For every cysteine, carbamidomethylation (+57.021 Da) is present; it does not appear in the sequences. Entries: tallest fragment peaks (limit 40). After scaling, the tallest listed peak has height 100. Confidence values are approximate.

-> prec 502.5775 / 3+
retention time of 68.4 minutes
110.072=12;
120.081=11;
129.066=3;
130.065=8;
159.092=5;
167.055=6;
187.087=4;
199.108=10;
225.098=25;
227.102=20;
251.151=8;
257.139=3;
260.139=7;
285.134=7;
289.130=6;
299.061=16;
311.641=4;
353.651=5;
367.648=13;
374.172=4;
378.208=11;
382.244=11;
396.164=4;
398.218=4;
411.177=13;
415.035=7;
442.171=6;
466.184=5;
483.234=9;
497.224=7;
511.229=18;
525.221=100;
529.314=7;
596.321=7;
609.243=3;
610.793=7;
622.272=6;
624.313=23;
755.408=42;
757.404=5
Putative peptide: SHWNPEPEFHLI (99%)
Precursor mass error: +0.5 ppm | Explained intensity: 77% | Bonds covered: 7 of 11 | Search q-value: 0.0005 | Source protein: Stromelysin-2 (MMP10, P09238) | Protein positions: 317-328 | Taxon: Homo sapiens | Neutral mass: 1504.711 Da | Order taken from the database: S1-H2, P7-E8, H10-I12
Interpreted peaks: 110.072 [imm H] | 120.081 [imm F] | 159.092 [imm W] | 199.108 [int PE-28] | 225.098 [b2] | 227.102 [int PE] | 251.151 [int HL] | 257.139 [int FH-28] | 285.134 [int FH] | 311.641 [b5(2+)] | 367.648 [b6-17(2+)] | 374.172 [int PEF] | 378.208 [y6(2+)] | 382.244 [y3] | 398.218 [int FHL] | 411.177 [b3] | 497.224 [a4] | 511.229 [int PEFH] | 525.221 [b4] | 529.314 [y4] | 622.272 [b5] | 624.313 [int PEFHL] | 755.408 [y6]

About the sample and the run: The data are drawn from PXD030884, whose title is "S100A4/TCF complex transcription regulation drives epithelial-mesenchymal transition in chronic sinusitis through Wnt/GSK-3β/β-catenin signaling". Sample species: Homo sapiens. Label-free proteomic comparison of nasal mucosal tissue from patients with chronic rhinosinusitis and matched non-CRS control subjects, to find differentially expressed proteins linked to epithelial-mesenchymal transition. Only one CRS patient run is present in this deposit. The sample: material: nasal mucosa tissue; clinical group: chronic rhinosinusitis. The digesting enzyme was trypsin. Spectra from Q Exactive HF, fragmentation method HCD.